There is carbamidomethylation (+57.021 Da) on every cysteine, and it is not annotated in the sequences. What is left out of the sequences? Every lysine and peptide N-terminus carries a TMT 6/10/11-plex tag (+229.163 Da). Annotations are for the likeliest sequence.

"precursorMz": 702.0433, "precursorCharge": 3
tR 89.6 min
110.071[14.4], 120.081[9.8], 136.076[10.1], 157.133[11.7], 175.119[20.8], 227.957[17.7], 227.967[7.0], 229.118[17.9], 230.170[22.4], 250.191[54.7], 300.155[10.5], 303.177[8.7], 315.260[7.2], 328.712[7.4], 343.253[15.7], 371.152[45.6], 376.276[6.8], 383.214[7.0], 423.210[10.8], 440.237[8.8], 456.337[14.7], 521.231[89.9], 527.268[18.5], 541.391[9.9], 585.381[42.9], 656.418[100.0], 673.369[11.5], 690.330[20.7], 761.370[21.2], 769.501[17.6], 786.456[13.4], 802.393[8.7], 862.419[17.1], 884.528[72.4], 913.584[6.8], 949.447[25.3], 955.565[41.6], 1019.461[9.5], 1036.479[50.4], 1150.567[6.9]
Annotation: 656.418 = b4 | 884.528 = b6 | 1036.479 = y9 | 585.381 = b3 | 955.565 = b7 | 949.447 = y8 | 230.170 = tag ion | 761.370 = y6 | 175.119 = y1 | 690.330 = y5 | 527.268 = y4 | 229.118 = int. ID | 769.501 = b5 | 862.419 = y7 | 343.253 = b1 | 456.337 = b2 | 110.071 = immonium H | 423.210 = y3-NH3 | 300.155 = int. AID | 136.076 = immonium Y | 1019.461 = y9-NH3 | 440.237 = y3 | 303.177 = y2 | 315.260 = a1
Match: IIEAIDAISSTAYSHQR
Confidence: 0.99
Other possibilities: none found
Modifications: only the fixed ones | Share of listed intensity explained: 66% | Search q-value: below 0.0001

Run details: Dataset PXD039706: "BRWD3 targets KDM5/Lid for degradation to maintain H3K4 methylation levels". Sample: Drosophila melanogaster. Experimental condition: material: embryos; time: 18-24 h after egg laying; extract: anti-HA immunoprecipitation; mixed conditions: BRWD3-HA IP and Oregon-R control IP, 3 replicates each. Digested with trypsin. Spectra from Orbitrap Fusion, fragmentation method HCD.